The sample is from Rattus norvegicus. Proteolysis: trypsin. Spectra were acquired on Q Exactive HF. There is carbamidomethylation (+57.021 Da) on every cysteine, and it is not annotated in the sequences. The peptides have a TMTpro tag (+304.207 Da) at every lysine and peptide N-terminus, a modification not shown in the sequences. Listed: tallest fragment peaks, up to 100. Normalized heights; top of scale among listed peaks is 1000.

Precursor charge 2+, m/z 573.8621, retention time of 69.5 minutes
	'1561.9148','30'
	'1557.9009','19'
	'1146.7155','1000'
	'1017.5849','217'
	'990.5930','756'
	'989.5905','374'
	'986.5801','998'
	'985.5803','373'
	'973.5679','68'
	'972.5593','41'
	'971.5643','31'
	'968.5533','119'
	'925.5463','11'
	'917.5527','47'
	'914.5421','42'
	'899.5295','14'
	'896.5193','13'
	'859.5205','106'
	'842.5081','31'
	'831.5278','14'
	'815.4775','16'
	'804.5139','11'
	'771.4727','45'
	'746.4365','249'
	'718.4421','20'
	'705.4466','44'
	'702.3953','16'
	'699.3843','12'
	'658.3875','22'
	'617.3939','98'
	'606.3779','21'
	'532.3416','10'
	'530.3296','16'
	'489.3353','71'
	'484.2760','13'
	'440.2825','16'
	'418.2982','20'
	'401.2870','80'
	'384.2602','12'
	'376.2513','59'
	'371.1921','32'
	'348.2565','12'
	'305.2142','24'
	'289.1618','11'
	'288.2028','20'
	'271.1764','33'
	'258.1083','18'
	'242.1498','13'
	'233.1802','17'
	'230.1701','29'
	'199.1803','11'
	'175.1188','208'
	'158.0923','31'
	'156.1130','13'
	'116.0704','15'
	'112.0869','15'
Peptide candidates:
#1 ALQELLR | possible, 50%
#2 ALQEIIR | possible, 50%
Mass alone cannot separate the I and L versions.
Fragment matches for the first candidate:
m/z 1146.7155: p
m/z 746.4365: b4
m/z 175.1188: y1
m/z 859.5205: b5
m/z 617.3939: b3
m/z 401.2870: y3
m/z 489.3353: b2
m/z 376.2513: b1
m/z 771.4727: y6
m/z 271.1764: y2-NH3
m/z 158.0923: y1-NH3
m/z 305.2142: tag ion
m/z 658.3875: y5
m/z 718.4421: a4
m/z 288.2028: y2
m/z 530.3296: y4
m/z 112.0869: immonium R-NH3
m/z 831.5278: a5
m/z 384.2602: y3-NH3
m/z 348.2565: a1